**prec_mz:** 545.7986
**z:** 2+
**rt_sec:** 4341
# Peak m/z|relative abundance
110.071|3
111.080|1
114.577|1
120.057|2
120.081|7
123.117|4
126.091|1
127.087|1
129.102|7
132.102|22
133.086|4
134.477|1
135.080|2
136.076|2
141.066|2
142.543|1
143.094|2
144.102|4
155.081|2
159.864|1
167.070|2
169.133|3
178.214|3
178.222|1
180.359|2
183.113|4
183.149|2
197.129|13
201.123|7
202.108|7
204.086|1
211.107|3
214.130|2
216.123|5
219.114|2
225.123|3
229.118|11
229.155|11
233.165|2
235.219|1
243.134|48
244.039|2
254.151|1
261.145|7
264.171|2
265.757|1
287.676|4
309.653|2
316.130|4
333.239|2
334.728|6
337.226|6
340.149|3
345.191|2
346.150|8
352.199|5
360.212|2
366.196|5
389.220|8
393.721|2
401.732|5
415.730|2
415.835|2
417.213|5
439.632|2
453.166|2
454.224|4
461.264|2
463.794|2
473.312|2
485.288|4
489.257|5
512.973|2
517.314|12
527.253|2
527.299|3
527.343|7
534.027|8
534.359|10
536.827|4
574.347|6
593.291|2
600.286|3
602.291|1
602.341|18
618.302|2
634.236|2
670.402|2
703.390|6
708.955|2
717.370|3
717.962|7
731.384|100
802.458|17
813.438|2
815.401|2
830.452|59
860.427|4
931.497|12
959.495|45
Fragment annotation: {"y1": 132.102, "y2": 261.145, "y3": 360.212, "b2": 214.130, "b4": 489.257, "b5": 602.341, "b6": 731.384, "b6 2+": 366.196, "b7": 830.452, "b7 2+": 415.730, "b8": 959.495, "y2-H2O": 243.134, "a4": 461.264, "a5": 574.347, "a6": 703.390, "a7": 802.458, "a8": 931.497, "int EV-CO": 201.123, "int EV-H2O": 211.107, "int EV": 229.118, "int QFL": 389.220, "imm(F)": 120.081}
Assignment: GRQFLEVEL (0.99)
Mods: none
Precursor error: +0.7 ppm
Explained intensity: 60%
Bond coverage: 6 of 8
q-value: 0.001
From protein: Nuclear mitotic apparatus protein 1 (NUMA1, Q14980)
Position in protein: 1461-1469
Organism: Homo sapiens
Neutral mass: 1089.583 Da
Stretches of unproven order: G1-R2, Q3-F4

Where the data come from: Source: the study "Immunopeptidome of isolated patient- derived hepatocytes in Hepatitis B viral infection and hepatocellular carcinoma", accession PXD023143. The sample was prepared from Homo sapiens. Conditions of this sample: extract: HLA-I bound peptides (immunoprecipitation). Protease treatment was omitted before the peptides were measured. Data were collected with HCD fragmentation on Orbitrap Fusion Lumos.